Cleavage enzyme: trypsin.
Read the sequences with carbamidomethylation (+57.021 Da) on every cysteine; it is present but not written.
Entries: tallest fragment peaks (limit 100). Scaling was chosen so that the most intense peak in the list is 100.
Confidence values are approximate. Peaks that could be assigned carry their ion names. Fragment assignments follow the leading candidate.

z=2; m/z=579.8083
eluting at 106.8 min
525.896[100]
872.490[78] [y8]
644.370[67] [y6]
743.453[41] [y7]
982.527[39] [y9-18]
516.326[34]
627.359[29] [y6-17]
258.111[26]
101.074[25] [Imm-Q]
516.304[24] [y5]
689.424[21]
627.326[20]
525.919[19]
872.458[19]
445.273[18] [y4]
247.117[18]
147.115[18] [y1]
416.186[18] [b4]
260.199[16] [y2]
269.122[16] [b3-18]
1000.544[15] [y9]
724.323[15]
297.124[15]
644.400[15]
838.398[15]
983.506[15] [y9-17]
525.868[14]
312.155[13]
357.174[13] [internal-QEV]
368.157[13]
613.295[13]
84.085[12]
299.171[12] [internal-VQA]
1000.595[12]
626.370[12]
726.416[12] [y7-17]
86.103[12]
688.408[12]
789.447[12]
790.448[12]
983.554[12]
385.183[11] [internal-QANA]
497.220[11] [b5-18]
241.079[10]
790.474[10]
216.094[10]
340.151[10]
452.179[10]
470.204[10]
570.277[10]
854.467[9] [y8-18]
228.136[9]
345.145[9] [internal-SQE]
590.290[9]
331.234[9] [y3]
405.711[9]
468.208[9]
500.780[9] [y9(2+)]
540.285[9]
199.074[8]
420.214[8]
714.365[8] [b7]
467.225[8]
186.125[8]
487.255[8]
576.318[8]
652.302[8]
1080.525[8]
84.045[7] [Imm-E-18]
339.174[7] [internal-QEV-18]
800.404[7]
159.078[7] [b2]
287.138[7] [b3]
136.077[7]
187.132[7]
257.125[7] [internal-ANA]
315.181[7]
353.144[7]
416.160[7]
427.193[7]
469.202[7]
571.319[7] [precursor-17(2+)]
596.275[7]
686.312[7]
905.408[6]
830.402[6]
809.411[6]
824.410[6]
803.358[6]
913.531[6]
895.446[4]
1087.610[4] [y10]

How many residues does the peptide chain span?
11 residues.

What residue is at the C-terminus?
Lysine, symbol K.

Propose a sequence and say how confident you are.
* ASQEVQANALK (99%)